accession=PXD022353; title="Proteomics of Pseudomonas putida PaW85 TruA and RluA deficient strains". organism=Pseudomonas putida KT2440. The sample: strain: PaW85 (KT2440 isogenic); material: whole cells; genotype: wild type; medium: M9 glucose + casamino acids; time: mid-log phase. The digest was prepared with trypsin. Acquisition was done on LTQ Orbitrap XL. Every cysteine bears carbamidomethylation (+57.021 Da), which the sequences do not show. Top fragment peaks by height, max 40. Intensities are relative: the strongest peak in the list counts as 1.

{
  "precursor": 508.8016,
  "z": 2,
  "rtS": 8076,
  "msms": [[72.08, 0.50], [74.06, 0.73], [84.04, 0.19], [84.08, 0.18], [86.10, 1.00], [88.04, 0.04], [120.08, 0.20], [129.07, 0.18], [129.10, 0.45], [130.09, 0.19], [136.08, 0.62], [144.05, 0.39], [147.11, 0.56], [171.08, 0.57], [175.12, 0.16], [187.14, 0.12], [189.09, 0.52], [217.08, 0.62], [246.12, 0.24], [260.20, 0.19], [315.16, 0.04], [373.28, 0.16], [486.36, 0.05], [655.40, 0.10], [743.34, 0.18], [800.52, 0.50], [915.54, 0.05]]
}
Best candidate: TDSNLLLLK (confidence 0.99)
Mods: none | Monoisotopic mass: 1015.5914 Da | Precursor error: -2.7 ppm | Share of listed intensity explained: 60% | Cleavages seen: 6 of 8 | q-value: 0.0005 | Protein: Peptidase (PP_4583, Q88E83) | Observed mass: 1015.589 Da
Fragment ions: 74.06 (a1); 84.08 (immonium K-NH3); 86.10 (immonium L/I); 88.04 (immonium D); 129.10 (y1-H2O); 130.09 (y1-NH3); 147.11 (y1); 189.09 (a2); 217.08 (b2); 260.20 (y2); 315.16 (internal SNL); 373.28 (y3); 486.36 (y4); 800.52 (y7); 915.54 (y8)